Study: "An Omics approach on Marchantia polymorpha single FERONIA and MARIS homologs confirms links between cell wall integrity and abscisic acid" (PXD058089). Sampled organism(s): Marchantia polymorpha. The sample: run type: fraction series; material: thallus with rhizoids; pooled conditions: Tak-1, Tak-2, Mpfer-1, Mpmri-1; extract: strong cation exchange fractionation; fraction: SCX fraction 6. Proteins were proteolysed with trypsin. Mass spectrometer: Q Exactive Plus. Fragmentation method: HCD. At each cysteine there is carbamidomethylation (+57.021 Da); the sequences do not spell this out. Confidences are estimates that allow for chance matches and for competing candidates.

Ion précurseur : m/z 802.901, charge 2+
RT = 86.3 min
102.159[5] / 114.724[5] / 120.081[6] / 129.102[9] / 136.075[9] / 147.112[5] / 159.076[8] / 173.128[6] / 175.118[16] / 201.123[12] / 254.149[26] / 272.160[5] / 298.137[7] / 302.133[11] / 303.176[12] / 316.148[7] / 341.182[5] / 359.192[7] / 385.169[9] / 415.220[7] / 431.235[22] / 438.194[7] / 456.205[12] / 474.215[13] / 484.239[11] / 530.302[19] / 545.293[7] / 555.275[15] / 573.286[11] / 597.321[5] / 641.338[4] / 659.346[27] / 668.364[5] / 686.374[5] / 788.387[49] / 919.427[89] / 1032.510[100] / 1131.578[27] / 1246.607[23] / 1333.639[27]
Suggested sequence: ASLSDVLMEEVQQR 99%
Calculated mass: 1603.7876 Da | Matched intensity: 89% | From protein: non-specific serine/threonine protein kinase (AXG93_3960s1100, A0A176VIS6) | Location: 619-632 | Taxon: Marchantia polymorpha | Observed mass: 1603.787 Da | Residues the ladder does not order: A1-S2
Annotation: 159.076 -> b2; 173.128 -> internal-SL-CO; 175.118 -> y1; 201.123 -> internal-SL; 254.149 -> b3-H2O; 272.160 -> b3; 298.137 -> internal-LSD-H2O; 302.133 -> internal-SDV; 303.176 -> y2; 316.148 -> internal-LSD; 341.182 -> b4-H2O; 359.192 -> b4; 415.220 -> internal-LSDV; 431.235 -> y3; 456.205 -> b5-H2O; 474.215 -> b5; 530.302 -> y4; 545.293 -> a6; 555.275 -> b6-H2O; 573.286 -> b6; 641.338 -> y5-H2O; 659.346 -> y5; 668.364 -> b7-H2O; 686.374 -> b7; 788.387 -> y6; 919.427 -> y7; 1032.510 -> y8; 1131.578 -> y9; 1246.607 -> y10; 1333.639 -> y11